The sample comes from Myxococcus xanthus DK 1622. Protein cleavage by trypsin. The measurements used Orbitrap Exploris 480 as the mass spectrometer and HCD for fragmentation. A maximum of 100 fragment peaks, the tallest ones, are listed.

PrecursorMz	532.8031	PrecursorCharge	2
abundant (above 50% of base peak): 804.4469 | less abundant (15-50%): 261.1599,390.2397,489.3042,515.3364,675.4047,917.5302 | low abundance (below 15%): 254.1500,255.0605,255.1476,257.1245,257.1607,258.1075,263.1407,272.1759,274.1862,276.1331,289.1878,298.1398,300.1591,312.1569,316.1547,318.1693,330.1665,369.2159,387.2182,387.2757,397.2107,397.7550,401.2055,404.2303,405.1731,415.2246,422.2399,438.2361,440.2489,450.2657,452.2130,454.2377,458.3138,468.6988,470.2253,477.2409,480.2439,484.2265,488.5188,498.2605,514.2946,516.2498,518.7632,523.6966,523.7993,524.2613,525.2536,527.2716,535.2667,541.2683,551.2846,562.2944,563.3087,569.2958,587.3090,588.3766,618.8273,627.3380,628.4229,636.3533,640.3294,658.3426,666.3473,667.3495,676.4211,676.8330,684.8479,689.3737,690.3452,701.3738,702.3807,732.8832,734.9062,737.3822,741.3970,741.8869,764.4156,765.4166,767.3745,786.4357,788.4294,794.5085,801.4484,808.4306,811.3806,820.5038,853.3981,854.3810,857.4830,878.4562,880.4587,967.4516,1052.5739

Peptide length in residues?
10 amino acid residues.

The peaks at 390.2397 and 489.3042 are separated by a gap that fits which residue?
Measured gap 99.0645 versus residue mass 99.0684: a match to valine (V).

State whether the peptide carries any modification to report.
No, there is none to report.

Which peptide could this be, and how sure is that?
FLESVVTAAK 99%

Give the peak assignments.
| m/z | ion |
|---|---|
| 261.1599 | b2+ |
| 289.1878 | y3+ |
| 312.1569 | internal-LES-H2O |
| 330.1665 | internal-LES |
| 390.2397 | y4+ |
| 450.2657 | y9-H2O++ |
| 477.2409 | b4+ |
| 489.3042 | y5+ |
| 523.7993 | parent-H2O++ |
| 588.3766 | y6+ |
| 675.4047 | y7+ |
| 786.4357 | y8-H2O+ |
| 804.4469 | y8+ |
| 917.5302 | y9+ |